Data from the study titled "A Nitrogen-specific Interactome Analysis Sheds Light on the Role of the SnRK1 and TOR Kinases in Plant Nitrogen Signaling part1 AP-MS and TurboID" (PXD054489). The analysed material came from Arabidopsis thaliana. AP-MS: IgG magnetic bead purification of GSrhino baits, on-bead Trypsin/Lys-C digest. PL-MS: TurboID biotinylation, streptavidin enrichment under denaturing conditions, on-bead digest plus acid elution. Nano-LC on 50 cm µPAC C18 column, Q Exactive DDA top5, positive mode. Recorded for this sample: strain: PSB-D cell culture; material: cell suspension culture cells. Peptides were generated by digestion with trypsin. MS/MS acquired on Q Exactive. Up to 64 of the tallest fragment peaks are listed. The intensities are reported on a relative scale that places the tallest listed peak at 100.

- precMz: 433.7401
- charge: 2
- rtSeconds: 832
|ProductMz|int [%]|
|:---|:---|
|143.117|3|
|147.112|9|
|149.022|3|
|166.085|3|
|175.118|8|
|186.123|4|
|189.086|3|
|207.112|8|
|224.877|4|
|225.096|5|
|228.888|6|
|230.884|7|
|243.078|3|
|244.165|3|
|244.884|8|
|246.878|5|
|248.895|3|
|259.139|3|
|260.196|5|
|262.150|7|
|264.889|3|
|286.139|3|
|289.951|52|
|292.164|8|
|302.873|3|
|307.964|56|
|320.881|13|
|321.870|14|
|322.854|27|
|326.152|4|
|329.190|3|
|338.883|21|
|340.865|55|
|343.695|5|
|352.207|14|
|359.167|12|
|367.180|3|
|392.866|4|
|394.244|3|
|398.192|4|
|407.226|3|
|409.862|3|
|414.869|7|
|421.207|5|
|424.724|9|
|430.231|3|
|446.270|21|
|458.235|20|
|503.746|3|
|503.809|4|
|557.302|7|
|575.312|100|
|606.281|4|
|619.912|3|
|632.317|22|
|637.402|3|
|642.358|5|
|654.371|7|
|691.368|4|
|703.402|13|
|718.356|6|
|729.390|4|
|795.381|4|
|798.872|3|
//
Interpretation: YKEGLTR - fairly confident
Calculated mass: 865.4658 Da
Matched intensity: 28%
Cleavages seen: 4 of 6
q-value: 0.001
Observed mass: 865.466 Da
Peak labels: 575.312 y5 | 446.270 y4 | 352.207 y6 2+ | 703.402 y6 | 175.118 y1 | 292.164 b2 | 557.302 y5-H2O | 421.207 b3 | 343.695 y6-NH3 2+ | 259.139 y2-NH3